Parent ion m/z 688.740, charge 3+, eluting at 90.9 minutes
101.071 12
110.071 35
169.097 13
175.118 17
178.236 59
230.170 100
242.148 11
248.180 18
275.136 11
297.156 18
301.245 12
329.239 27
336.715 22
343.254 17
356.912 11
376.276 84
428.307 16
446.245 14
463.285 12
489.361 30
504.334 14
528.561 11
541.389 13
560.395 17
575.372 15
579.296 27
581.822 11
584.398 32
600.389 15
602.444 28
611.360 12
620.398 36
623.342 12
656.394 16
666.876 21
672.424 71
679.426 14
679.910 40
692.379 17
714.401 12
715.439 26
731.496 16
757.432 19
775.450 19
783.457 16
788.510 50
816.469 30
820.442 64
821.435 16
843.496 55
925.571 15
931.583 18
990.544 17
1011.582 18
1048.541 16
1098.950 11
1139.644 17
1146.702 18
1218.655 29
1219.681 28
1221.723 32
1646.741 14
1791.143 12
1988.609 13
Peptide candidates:
1. [TMT6plex]-LLQMQPAQHGEIIK[TMT6plex] (confidence 0.99)
Theoretical neutral mass: 2063.1967 Da
Bond coverage: 11 of 13
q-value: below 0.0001
Order taken from the database: L2-Q3, P6-A7
Peak labels: imm Q 101.071, imm H 110.071, cleaved tag 230.170, int QPA 297.156, b1 343.254, y1 376.276, y6 2+ 463.285, y2 489.361, b3 584.398, y3 602.444, y9 2+ 611.360, y10-NH3 2+ 666.876, b4 715.439, y4 731.496, y5 788.510, b5 843.496, y6 925.571, b7 1011.582, b8 1139.644, y9 1221.723

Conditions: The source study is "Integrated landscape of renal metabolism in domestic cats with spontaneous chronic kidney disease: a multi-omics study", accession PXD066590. Biological source: Felis catus. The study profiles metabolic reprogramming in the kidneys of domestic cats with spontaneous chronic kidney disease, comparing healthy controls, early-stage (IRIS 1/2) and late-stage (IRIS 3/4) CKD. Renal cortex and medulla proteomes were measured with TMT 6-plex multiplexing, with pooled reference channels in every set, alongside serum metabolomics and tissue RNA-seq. The protease used was trypsin. MS/MS acquired on Orbitrap Fusion Lumos.